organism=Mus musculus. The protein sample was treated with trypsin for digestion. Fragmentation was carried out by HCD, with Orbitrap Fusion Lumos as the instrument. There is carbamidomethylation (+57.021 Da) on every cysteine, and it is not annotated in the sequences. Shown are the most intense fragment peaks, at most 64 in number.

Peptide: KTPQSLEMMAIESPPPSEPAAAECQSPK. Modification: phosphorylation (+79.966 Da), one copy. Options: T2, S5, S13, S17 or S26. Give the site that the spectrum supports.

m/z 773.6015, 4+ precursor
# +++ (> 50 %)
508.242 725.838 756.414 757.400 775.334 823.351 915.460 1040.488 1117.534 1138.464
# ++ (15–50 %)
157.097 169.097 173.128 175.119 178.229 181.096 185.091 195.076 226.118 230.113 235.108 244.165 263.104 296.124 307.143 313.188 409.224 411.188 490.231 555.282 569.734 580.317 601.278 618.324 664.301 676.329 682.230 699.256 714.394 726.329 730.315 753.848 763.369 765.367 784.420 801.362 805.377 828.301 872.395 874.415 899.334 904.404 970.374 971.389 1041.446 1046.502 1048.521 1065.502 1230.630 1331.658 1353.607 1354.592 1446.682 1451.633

A fit to y7 at 899.334, y8 at 970.374 and y10 at 1138.464 is obtained with S26 and not with S17. Localization to S26 is in line with y15++ at 823.351, y7 at 899.334 and y10 at 1138.464; localization to S13 is not. Supporting ion data: y15++ at 823.351, b10 at 1117.534 and y10 at 1138.464. Fit: S26, not S5. Answer: S26 (KTPQSLEMMAIESPPPSEPAAAECQS(ph)PK).

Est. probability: 99%
Assignments:
ion	m/z
y15++	823.351
b10	1117.534
y14-H3PO4++	725.838
int(PPPSE)	508.242
y10-H3PO4	1040.488
y10	1138.464
b8	915.460
y7	899.334
y8	970.374
int(ESPP)	411.188
y2	244.165
y8-H3PO4	872.395
y7-H3PO4	801.362
y6	828.301
b7	784.420
y10++	569.734
int(PA)	169.097
b9	1046.502
int(SP)	185.091
y6-H3PO4	730.315
y5-H3PO4	601.278
y5	699.256
int(PQSLE)	555.282
b13	1446.682
y3-H3PO4++	157.097
y13-H3PO4	1353.607
b11	1230.630
y3-H3PO4	313.188
y5-NH3	682.230
int(PQ)	226.118
b14-H2O++	763.369